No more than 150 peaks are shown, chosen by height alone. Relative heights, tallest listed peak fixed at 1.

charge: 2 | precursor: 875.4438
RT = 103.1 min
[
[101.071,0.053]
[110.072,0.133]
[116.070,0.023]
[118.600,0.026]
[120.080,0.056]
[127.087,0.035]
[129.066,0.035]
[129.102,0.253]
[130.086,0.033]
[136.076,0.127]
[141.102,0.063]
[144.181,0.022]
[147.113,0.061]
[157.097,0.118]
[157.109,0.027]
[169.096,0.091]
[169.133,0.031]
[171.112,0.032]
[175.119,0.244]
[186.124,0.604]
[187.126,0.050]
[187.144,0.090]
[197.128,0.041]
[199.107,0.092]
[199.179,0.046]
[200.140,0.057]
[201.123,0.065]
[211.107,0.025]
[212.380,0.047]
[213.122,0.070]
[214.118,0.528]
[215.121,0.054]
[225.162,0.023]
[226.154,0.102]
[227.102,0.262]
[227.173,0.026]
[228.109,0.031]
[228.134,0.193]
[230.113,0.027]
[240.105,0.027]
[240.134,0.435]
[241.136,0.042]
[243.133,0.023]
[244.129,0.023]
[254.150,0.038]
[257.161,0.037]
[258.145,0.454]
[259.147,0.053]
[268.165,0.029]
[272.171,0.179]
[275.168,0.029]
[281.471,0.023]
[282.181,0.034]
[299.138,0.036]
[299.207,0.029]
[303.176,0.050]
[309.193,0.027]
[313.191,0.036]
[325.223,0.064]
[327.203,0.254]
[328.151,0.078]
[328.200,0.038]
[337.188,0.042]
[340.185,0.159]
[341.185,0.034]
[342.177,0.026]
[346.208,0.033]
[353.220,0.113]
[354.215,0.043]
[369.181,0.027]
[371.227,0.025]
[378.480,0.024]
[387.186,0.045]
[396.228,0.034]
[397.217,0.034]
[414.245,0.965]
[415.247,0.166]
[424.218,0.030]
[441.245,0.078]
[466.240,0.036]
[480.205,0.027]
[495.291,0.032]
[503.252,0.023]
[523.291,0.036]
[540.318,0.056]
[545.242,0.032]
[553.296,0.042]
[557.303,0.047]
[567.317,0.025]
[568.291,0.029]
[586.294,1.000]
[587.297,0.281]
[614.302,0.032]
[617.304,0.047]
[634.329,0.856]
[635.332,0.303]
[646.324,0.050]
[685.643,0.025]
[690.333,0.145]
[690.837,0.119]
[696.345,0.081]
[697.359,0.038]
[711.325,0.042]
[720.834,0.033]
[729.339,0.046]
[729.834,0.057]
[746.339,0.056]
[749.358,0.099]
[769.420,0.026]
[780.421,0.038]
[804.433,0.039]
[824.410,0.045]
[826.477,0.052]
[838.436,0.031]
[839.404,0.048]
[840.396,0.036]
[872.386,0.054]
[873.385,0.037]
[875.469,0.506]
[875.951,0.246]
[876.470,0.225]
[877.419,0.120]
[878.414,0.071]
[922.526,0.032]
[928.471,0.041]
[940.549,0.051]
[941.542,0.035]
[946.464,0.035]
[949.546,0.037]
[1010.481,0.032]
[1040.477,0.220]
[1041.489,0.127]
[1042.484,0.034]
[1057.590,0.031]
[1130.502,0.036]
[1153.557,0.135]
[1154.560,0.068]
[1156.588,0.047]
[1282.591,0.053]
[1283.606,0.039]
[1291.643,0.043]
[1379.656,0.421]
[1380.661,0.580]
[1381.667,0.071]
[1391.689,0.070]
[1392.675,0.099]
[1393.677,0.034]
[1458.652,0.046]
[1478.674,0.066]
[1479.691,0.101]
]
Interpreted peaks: 634.329: y5, 1380.661: y11 13C, 258.145: b3, 240.134: b3-H2O, 1379.656: y11, 635.332: y5 13C, 129.102: a2, 175.119: y1, 1040.477: y8, 340.185: int(LPE), 690.333: y11^2+, 1153.557: y9, 1041.489: y8 13C, 136.076: immonium Y, 877.419: y7, 690.837: y11^2+ 13C, 157.097: b2, 353.220: b4-H2O, 749.358: y6, 1381.667: y11 13C2, 1154.560: y9 13C, 746.339: int(PELYQD), 101.071: immonium Q, 259.147: b3 13C, 303.176: y2, 617.304: y5-NH3, 241.136: b3-H2O 13C, 466.240: y3, 1042.484: y8 13C2, 157.109: y1-H2O, 371.227: b4, 503.252: int(PELY)
Putative peptide: GVTLPELYQDPAYQR (0.99)
PTMs: none | Molecular formula: C79H120N20O25 | Monoisotopic mass: 1748.8733 Da | Cleavages seen: 11 of 14 | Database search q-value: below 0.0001 | Protein's organism: Mus musculus | Precursor neutral mass: 1748.873 Da | Stretches of unproven order: G1-V2, P5-E6, P11-A12

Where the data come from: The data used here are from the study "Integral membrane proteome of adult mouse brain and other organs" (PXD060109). Origin (species): Mus musculus. Conditions of this sample: genotype: wild type; material: spleen; extract: integral membrane fraction (carbonate-extracted); time: adult. The sample was digested using trypsin.